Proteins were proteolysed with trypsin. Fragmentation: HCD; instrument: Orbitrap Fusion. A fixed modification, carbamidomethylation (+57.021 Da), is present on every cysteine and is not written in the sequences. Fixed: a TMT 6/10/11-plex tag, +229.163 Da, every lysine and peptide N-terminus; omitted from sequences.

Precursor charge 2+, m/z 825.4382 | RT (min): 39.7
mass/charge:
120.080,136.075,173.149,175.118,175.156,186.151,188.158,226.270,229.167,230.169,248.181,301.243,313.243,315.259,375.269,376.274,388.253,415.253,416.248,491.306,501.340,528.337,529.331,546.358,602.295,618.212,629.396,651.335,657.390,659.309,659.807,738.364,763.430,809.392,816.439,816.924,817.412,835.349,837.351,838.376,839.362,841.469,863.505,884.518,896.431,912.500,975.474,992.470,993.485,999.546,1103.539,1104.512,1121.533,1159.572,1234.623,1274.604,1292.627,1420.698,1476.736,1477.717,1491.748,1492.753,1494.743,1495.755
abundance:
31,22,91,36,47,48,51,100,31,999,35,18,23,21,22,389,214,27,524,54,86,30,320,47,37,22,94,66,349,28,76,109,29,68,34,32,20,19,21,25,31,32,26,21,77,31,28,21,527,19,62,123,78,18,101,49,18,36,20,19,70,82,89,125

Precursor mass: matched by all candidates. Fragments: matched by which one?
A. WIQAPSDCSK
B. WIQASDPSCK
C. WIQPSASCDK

C, that is, WIQPSASCDK. Counting the matched b and y ions gives 10 for A, 8 for B and 17 for C.

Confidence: 0.99
Fragment annotation: 376.274 = y1 | 491.306 = y2 | 651.335 = y3 | 738.364 = y4 | 809.392 = y5 | 896.431 = y6 | 993.485 = y7 | 1121.533 = y8 | 1234.623 = y9 | 416.248 = b1 | 529.331 = b2 | 657.390 = b3 | 841.469 = b5 | 912.500 = b6 | 999.546 = b7 | 1159.572 = b8 | 1274.604 = b9 | 975.474 = y7-H2O | 1103.539 = y8-H2O | 1104.512 = y8-NH3 | 388.253 = a1 | 501.340 = a2 | 629.396 = a3 | 884.518 = a6 | 816.439 = precursor-H2O(2+) | 816.924 = precursor-NH3(2+) | 618.212 = PSASCD internal | 230.169 = cleaved tag